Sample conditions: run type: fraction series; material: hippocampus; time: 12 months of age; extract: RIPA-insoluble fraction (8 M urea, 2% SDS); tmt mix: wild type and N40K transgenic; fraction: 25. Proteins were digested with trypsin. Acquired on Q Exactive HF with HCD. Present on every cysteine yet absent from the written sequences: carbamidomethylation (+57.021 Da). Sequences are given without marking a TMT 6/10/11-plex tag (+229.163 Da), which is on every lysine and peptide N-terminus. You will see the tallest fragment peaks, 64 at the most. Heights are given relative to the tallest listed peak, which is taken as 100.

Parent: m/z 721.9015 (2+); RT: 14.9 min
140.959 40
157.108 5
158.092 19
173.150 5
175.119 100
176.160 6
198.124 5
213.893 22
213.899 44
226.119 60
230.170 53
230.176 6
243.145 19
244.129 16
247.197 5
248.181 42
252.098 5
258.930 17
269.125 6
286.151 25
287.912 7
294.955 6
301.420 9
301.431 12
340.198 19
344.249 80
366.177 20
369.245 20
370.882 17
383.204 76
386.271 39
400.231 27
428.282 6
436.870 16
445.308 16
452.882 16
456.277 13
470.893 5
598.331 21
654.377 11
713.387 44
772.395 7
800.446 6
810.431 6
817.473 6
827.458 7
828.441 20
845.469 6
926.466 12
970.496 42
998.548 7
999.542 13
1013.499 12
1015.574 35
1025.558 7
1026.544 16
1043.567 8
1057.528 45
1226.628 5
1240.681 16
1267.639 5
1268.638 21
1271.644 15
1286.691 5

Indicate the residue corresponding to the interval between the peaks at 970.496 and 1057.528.
They sit 87.032 apart, and that matches serine (S) (residue mass 87.032).

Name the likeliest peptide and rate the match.
RSPTSSPTPQR
Certainty: confident

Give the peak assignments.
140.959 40 none
157.108 5 y(1)-H2O
158.092 19 y(1)-NH3
173.150 5 none
175.119 100 y(1)
176.160 6 none
198.124 5 internal-PQ-CO
213.893 22 none
213.899 44 none
226.119 60 internal-PQ
230.170 53 intact tag
230.176 6 none
243.145 19 none
244.129 16 none
247.197 5 none
248.181 42 none
252.098 5 none
258.930 17 none
269.125 6 none
286.151 25 y(2)-NH3
287.912 7 none
294.955 6 none
301.420 9 none
301.431 12 none
340.198 19 none
344.249 80 none
366.177 20 none
369.245 20 none
370.882 17 none
383.204 76 y(3)-NH3
386.271 39 b(1)
400.231 27 y(3)
428.282 6 none
436.870 16 none
445.308 16 a(2)
452.882 16 none
456.277 13 b(2)-NH3
470.893 5 none
598.331 21 y(5)
654.377 11 b(4)-NH3
713.387 44 p-NH3^2+
772.395 7 y(7)
800.446 6 none
810.431 6 none
817.473 6 a(6)
827.458 7 b(6)-H2O
828.441 20 b(6)-NH3
845.469 6 b(6)
926.466 12 none
970.496 42 y(9)
998.548 7 none
999.542 13 none
1013.499 12 none
1015.574 35 a(8)
1025.558 7 b(8)-H2O
1026.544 16 b(8)-NH3
1043.567 8 b(8)
1057.528 45 y(10)
1226.628 5 none
1240.681 16 none
1267.639 5 none
1268.638 21 none
1271.644 15 none
1286.691 5 none

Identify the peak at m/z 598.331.
The ion y(5) gives the peak at m/z 598.331; it corresponds to the last 5 residues (PTPQR), charge 1+.

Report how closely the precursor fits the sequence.
Against the calculated m/z of 721.8993, the error is +3.1 ppm.